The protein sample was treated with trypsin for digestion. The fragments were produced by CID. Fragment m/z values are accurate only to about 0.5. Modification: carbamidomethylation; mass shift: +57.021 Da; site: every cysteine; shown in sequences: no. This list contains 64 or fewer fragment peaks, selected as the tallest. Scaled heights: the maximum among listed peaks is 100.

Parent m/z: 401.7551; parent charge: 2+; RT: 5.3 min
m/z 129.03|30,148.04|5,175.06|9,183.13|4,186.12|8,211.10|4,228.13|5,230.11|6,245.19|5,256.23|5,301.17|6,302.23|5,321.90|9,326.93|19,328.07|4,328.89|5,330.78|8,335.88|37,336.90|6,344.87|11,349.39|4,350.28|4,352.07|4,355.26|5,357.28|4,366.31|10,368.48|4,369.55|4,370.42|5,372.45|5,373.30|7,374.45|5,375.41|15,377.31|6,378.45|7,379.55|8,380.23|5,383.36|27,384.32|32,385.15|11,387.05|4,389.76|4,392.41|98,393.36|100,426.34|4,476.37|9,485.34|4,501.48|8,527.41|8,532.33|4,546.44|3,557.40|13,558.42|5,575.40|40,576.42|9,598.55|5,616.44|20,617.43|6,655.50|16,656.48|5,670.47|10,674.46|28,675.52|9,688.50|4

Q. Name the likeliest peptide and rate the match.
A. KVTVVEK (95%)

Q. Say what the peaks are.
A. 129.03 y1-H2O | 211.10 b2-NH3 | 228.13 b2 | 357.28 y3-H2O | 375.41 y3 | 392.41 p-H2O++ | 527.41 b5 | 557.40 y5-H2O | 575.40 y5 | 576.42 y5 isotope | 674.46 y6 | 675.52 y6 isotope

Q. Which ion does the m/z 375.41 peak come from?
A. The peak at m/z 375.41 belongs to y3, i.e. the last 3 residues (VEK), charge 1+.

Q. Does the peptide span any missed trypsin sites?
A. Yes: after K1 (1 in all).

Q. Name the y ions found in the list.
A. y3, y5 and y6.

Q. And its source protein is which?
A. Dihydrolipoyl dehydrogenase (pdhD, P21880), residues 34 to 40.